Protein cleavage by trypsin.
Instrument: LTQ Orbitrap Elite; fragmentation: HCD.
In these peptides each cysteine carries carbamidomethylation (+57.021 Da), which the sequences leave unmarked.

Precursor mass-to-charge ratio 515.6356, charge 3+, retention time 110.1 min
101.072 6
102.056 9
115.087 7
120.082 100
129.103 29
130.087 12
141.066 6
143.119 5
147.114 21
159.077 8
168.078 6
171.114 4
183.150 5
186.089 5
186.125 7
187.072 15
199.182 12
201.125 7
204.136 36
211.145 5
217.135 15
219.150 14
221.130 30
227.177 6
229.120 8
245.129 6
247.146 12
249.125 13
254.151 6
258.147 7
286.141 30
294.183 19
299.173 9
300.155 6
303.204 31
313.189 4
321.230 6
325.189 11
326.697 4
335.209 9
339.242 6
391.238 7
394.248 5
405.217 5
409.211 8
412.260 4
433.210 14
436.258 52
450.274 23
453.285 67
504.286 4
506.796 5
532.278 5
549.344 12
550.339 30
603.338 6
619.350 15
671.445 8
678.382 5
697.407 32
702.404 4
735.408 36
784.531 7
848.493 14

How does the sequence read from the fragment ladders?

The precursor ion (m/z 515.6356, charge 3+) has a neutral mass of 1543.885 Da.

Reading from the C-terminal end, the y series starts at water plus a proton (19.018):
y1 147.114: +128.096 = K
y2 204.136: +57.022 = G
y3 303.204: +99.068 = V
y4 450.274: +147.070 = F
y5 549.344: +99.070 = V
y6 678.382: +129.038 = E
y7 735.408: +57.026 = G
y8 848.493: +113.085 = L/I
How far from the last y ion to MH+? 696.40 = an open gap

The b ions, taken from the N-terminus, build up from a proton (1.007):
b 339.242: +338.235 = an open gap
b 453.285: +114.043 = N
b 550.339: +97.054 = P
b 697.407: +147.068 = F

Sequence with mass gaps: [338.235]NPFLGEVFVGK. Mass does not tell L from I, so L stands for either.

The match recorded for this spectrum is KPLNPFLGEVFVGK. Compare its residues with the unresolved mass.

Gap 338.235 -> KPL (338.232)
Calculated mass 1543.876 Da; observed 1543.885 Da.

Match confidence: almost certain
Peak annotations: immonium E = 102.06, immonium F = 120.08, y1-H2O = 129.10, y1-NH3 = 130.09, LG-CO internal = 143.12, y1 = 147.11, GE-CO internal = 159.08, LG internal = 171.11, PL-CO internal = 183.15, y2-H2O = 186.13, GE internal = 187.07, EV-CO internal = 201.13, y2 = 204.14, PL internal = 211.15, PF-CO internal = 217.14, VF-CO internal = 219.15, EV internal = 229.12, PF internal = 245.13, VF internal = 247.15, GEV internal = 286.14, LGE internal = 300.16, y3 = 303.20, b3-H2O = 321.23, PLN internal = 325.19, b3 = 339.24, GEVF internal = 433.21, b4-NH3 = 436.26, y4 = 450.27, b4 = 453.29, y5 = 549.34, b5 = 550.34, y6 = 678.38, b6 = 697.41, y7 = 735.41, y8 = 848.49